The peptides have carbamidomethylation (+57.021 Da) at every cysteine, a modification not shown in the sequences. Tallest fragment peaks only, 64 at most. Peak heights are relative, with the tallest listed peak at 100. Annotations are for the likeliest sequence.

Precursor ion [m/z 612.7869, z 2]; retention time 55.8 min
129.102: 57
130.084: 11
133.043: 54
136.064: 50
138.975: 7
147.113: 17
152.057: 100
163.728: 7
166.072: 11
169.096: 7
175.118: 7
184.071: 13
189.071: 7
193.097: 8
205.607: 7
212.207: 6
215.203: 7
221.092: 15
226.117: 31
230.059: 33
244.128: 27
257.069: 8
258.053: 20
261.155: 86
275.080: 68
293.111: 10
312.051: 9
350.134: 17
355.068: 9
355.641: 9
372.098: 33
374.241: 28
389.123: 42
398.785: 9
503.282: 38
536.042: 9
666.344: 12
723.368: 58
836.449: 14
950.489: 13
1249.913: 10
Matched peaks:
| m/z | ion |
|---|---|
| 129.10 | y1-H2O |
| 130.08 | y1-NH3 |
| 133.04 | a1 |
| 147.11 | y1 |
| 193.10 | internal GY-CO |
| 221.09 | internal GY |
| 244.13 | y2-NH3 |
| 257.07 | b2-H2O |
| 258.05 | b2-NH3 |
| 261.16 | y2 |
| 275.08 | b2 |
| 293.11 | internal YE |
| 350.13 | internal GYE |
| 372.10 | b3-NH3 |
| 374.24 | y3 |
| 389.12 | b3 |
| 503.28 | y4 |
| 666.34 | y5 |
| 723.37 | y6 |
| 836.45 | y7 |
| 950.49 | y8 |
Assignment: CNNLGYEINK [99%]
Molecular formula: C51H81N15O18S; Calculated mass: 1223.5605 Da; Error: -1.0 ppm; Order not shown by the fragments: C1-N2

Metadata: Sampled organism(s): Homo sapiens. The peptides come from proteins digested with trypsin. The instrument in this experiment was Q Exactive.